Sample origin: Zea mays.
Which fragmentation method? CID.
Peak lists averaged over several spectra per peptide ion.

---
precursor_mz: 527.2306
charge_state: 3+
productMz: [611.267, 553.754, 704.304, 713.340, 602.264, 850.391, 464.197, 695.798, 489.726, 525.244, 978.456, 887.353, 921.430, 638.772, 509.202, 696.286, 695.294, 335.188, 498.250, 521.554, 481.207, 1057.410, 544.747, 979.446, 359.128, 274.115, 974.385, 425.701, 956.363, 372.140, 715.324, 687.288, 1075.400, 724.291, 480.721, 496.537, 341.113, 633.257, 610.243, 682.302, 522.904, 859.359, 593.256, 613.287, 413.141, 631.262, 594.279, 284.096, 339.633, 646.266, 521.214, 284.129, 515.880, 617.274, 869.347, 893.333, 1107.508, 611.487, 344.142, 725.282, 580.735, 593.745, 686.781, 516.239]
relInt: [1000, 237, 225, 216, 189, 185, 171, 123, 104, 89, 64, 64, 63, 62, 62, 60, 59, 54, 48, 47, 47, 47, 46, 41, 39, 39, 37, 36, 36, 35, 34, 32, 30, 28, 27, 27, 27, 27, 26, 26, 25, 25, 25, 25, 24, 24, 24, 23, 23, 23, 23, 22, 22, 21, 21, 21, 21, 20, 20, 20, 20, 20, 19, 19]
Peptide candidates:
* GDWN(+0.98)GAGAHTNYSTK (0.99)
Formula: C67H94N20O25; Theoretical neutral mass: 1578.6699 Da; Share of listed intensity explained: 70%
What each peak is:
ion	m/z
y12++	611.267
y11++	553.754
y13++	704.304
y6	713.340
y12-H2O++	602.264
y7	850.391
y13-NH3++	695.798
y9++	489.726
y10++	525.244
y9	978.456
y8	921.430
y13-H2O++	695.294
y3	335.188
y4	498.250
precursor-NH3+++	521.554
y9-NH3++	481.207
y11-H2O++	544.747
y9 iso1	979.446
b3	359.128
y7++	425.701
y9-H2O++	480.721
b3-H2O	341.113
y5-H2O	594.279
precursor-H2O+++	521.214
y10-H2O++	516.239